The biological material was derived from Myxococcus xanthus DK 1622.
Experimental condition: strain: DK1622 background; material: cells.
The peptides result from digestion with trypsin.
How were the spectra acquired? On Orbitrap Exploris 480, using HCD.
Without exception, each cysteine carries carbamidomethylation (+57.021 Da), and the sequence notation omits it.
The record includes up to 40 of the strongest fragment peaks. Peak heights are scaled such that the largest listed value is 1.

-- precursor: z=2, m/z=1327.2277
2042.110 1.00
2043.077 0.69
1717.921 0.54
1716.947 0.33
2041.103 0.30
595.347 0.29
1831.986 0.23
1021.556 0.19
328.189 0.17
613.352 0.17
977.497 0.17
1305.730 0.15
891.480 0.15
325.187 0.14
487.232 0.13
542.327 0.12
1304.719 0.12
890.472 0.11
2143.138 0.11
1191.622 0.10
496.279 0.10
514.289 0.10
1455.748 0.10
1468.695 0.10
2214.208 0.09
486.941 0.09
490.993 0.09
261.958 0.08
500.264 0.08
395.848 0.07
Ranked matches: {"VEVLATPINPSDILTLSGQYGQLPK": "90%"}
Modifications: none
Formula: C120H197N29O38
Backbone bonds with an ion: 8 of 24
From protein: enoyl-[acyl-carrier-protein] reductase (MXAN_0845, Q1DE16)
Location: 33-57
Organism: Myxococcus xanthus
Precursor neutral mass: 2652.441 Da
Residues whose order the peaks leave open: V1-V3, L4-T6, P7-N9, P10-I13, T15-L16, G18-Y20, G21-K25
Annotation:
2042.110 1.00 <?>
2043.077 0.69 <?>
1717.921 0.54 <?>
1716.947 0.33 <y16>
2041.103 0.30 <y19>
595.347 0.29 <b6-H2O>
1831.986 0.23 <?>
1021.556 0.19 <?>
328.189 0.17 <b3>
613.352 0.17 <b6>
977.497 0.17 <y9>
1305.730 0.15 <y12 M+1>
891.480 0.15 <?>
325.187 0.14 <internal PIN>
487.232 0.13 <?>
542.327 0.12 <y5>
1304.719 0.12 <y12>
890.472 0.11 <y8>
2143.138 0.11 <?>
1191.622 0.10 <y11>
496.279 0.10 <?>
514.289 0.10 <?>
1455.748 0.10 <?>
1468.695 0.10 <?>
2214.208 0.09 <?>
486.941 0.09 <?>
490.993 0.09 <?>
261.958 0.08 <?>
500.264 0.08 <?>
395.848 0.07 <?>